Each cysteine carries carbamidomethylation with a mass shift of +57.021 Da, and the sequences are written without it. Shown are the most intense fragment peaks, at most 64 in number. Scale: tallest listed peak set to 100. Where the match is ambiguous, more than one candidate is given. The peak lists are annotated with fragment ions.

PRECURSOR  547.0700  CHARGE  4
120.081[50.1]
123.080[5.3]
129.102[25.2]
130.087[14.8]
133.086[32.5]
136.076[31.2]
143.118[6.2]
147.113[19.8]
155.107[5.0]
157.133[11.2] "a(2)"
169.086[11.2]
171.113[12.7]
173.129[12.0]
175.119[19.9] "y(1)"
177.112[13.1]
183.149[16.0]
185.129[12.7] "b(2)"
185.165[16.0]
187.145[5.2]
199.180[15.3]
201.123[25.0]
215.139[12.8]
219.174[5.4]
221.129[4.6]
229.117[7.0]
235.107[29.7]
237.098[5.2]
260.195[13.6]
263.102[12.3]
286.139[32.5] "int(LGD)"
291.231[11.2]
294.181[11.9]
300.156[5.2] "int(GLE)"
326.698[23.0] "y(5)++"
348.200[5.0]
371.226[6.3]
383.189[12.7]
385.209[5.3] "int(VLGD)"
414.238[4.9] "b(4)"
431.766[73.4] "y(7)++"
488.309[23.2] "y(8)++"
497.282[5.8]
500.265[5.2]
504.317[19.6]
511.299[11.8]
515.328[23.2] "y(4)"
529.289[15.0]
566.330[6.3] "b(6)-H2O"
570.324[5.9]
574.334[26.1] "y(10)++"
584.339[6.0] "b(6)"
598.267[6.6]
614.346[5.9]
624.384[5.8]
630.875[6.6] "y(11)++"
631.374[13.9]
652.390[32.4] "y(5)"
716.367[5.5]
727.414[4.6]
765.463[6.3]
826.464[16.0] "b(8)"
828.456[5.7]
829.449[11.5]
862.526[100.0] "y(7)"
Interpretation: LAQTLGLEVLGDIPLHLNIR
Probability: 0.99
Molecular formula: C99H169N27O28
Calculated monoisotopic mass: 2184.2630 Da
Cleavages seen: 11 of 19
Protein match: Iron-sulfur cluster transfer protein NUBPL (NUBPL, Q8TB37)
Residues: 262-281
Organism: Homo sapiens

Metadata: The biological source of the sample is Homo sapiens. Sample details: run type: fraction series; strain: HEK293; material: cells; dose: 250 µg peptide; fraction: 04. Proteolysis was carried out with trypsin. Fragmentation by HCD.